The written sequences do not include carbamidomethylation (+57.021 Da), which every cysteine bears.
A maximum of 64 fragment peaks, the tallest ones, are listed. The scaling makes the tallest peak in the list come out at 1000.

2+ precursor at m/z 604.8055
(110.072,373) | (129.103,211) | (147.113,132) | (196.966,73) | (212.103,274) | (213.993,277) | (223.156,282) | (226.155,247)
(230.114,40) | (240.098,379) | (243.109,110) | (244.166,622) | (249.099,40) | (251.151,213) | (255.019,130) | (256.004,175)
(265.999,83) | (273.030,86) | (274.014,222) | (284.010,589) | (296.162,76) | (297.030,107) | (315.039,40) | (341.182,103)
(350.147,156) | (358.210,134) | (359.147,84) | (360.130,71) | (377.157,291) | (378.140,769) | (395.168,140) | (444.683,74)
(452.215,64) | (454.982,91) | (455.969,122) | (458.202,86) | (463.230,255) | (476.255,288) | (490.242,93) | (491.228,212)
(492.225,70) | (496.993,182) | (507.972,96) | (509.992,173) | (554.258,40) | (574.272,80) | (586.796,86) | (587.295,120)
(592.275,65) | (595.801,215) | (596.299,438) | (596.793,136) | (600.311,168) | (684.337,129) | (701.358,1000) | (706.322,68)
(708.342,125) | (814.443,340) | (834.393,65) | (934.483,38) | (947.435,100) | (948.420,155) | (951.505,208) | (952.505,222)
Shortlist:
* QEHITNQNPK: 99%
Calculated monoisotopic mass: 1207.5945 Da; Explained intensity: 64%; Bonds covered: 7 of 9; Protein match: Carbohydrate sulfotransferase 9 (CHST9, Q7L1S5); Position in protein: 74-83; Species: Homo sapiens; Residues the ladder does not order: Q1-E2, N6-Q7
Assignments:
147.113	y1
244.166	y2
358.210	y3
600.311	y5
701.358	y6
814.443	y7
951.505	y8
476.255	y8++
395.168	b3
129.103	y1-H2O
226.155	y2-H2O
341.182	y3-NH3
684.337	y6-NH3
934.483	y8-NH3
240.098	b2-H2O
377.157	b3-H2O
378.140	b3-NH3
490.242	b4-H2O
491.228	b4-NH3
592.275	b5-NH3
706.322	b6-NH3
947.435	b8-H2O
948.420	b8-NH3
230.114	a2
595.801	precursor-H2O++
212.103	int NP
223.156	int HI-CO
243.109	int NQ
251.151	int HI
458.202	int TNQN
110.072	imm H
952.505	y8 M+1

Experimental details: Sample species: Homo sapiens. Which fragmentation method? HCD.